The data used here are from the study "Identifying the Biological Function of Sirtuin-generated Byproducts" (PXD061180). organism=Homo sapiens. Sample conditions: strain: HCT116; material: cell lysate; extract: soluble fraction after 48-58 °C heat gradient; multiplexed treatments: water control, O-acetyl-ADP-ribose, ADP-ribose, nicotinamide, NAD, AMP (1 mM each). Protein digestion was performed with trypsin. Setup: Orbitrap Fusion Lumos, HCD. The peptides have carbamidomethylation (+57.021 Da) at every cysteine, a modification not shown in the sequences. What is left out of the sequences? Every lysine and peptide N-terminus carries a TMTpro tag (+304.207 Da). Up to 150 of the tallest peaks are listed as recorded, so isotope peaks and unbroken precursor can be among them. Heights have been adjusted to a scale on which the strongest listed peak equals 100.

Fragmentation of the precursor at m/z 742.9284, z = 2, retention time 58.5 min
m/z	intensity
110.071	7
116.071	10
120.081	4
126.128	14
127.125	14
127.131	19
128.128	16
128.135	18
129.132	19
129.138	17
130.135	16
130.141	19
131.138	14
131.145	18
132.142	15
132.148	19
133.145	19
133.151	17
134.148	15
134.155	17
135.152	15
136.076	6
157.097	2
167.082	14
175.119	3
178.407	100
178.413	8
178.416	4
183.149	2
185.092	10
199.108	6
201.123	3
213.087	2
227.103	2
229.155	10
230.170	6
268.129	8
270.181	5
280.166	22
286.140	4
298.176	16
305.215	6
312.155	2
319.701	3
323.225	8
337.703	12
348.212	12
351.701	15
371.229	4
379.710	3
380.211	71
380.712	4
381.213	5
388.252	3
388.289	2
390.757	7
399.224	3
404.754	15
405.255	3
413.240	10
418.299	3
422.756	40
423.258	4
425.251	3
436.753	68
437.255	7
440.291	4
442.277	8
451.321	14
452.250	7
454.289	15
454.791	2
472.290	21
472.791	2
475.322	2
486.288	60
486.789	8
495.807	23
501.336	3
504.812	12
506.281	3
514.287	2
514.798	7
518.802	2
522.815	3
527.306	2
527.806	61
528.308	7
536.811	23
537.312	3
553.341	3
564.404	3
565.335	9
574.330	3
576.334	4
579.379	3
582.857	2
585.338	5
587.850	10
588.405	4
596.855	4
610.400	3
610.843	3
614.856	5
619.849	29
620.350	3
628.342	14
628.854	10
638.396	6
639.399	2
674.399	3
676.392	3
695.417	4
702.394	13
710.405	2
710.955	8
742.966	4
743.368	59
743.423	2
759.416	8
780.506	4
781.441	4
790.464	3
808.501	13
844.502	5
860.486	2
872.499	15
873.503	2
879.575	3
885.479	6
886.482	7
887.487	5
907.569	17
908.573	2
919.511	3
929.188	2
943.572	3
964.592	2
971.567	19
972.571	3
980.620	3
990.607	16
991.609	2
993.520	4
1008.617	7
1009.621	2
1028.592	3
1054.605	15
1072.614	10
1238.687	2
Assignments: 116.071 -> y1 | 229.155 -> y2 | 413.240 -> y4 | 514.287 -> y5 | 452.250 -> b1 | 565.335 -> b2 | 702.394 -> b3 | 759.416 -> b4 | 872.499 -> b5 | 436.753 -> b5^2+ | 971.567 -> b6 | 486.288 -> b6^2+ | 1072.614 -> b7 | 536.811 -> b7^2+ | 585.338 -> b8^2+ | 628.854 -> b9^2+ | 298.176 -> y3-H2O | 501.336 -> b2-CH4SO | 638.396 -> b3-CH4SO | 695.417 -> b4-CH4SO | 808.501 -> b5-CH4SO | 907.569 -> b6-CH4SO | 1008.617 -> b7-CH4SO | 1054.605 -> b7-H2O | 527.806 -> b7-H2O^2+ | 576.334 -> b8-H2O^2+ | 1238.687 -> b9-H2O | 619.849 -> b9-H2O^2+ | 676.392 -> b10-H2O^2+ | 674.399 -> a3 | 844.502 -> a5 | 943.572 -> a6 | 268.129 -> internal-TPS-H2O | 270.181 -> internal-GLV | 286.140 -> internal-TPS | 371.229 -> internal-GLVT | 399.224 -> internal-TPSL | 110.071 -> H immonium | 305.215 -> tag ion | 126.128 -> reporter ion | 127.125 -> reporter ion | 127.131 -> reporter ion | 128.128 -> reporter ion | 128.135 -> reporter ion | 129.132 -> reporter ion | 129.138 -> reporter ion | 130.135 -> reporter ion | 130.141 -> reporter ion | 131.138 -> reporter ion | 131.145 -> reporter ion | 132.142 -> reporter ion | 132.148 -> reporter ion | 133.145 -> reporter ion | 133.151 -> reporter ion | 134.148 -> reporter ion | 134.155 -> reporter ion | 135.152 -> reporter ion | 437.255 -> b5^2+ M+1 | 486.789 -> b6^2+ M+1 | 528.308 -> b7-H2O^2+ M+1 | 537.312 -> b7^2+ M+1 | 620.350 -> b9-H2O^2+ M+1 | 639.399 -> b3-CH4SO M+1 | 873.503 -> b5 M+1 | 908.573 -> b6-CH4SO M+1 | 972.571 -> b6 M+1 | 1009.621 -> b7-CH4SO M+1
Shortlist:
- M(ox)LHGLVTPSLP | 99%
Chemical formula: C61[13C]7H114N14[15N]2O18S
Precursor error: +2.0 ppm
Explained intensity: 54%
Cleavages seen: 10 of 10
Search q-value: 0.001
From protein: Enhancer of mRNA-decapping protein 4 (EDC4, Q6P2E9)
Protein positions: 1391-1401
Peptide ends: one end was not made by the enzyme